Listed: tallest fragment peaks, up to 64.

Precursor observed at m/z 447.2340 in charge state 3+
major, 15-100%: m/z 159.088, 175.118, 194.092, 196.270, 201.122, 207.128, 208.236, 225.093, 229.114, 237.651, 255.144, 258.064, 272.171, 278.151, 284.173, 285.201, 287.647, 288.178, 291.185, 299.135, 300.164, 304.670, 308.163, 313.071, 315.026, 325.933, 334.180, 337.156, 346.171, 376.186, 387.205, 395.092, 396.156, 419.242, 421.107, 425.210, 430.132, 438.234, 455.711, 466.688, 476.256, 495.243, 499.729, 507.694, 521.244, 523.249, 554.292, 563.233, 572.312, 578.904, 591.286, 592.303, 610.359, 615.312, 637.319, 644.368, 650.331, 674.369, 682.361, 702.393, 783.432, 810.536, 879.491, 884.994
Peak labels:
m/z 175.118: y1
m/z 272.171: y2
m/z 419.242: y3
m/z 476.256: y4
m/z 591.286: y5
m/z 337.156: b3
m/z 523.249: b4
m/z 255.144: y2-NH3
m/z 495.243: a4
Best candidate: AQHWLLDGFPR
P(correct): 0.99
Mods: none; Monoisotopic mass: 1338.6833 Da; Intensity explained: 22%; Termini: one end was not made by the enzyme

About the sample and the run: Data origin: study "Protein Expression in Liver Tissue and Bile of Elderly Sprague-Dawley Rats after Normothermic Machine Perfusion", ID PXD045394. Derived from Rattus norvegicus. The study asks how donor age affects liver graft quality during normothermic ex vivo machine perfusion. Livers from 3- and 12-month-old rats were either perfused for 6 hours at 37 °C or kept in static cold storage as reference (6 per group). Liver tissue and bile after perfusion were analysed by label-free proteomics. Recorded for this sample: strain: Sprague-Dawley; material: liver tissue. Digestion enzyme: trypsin. Mass spectrometer used: impact II.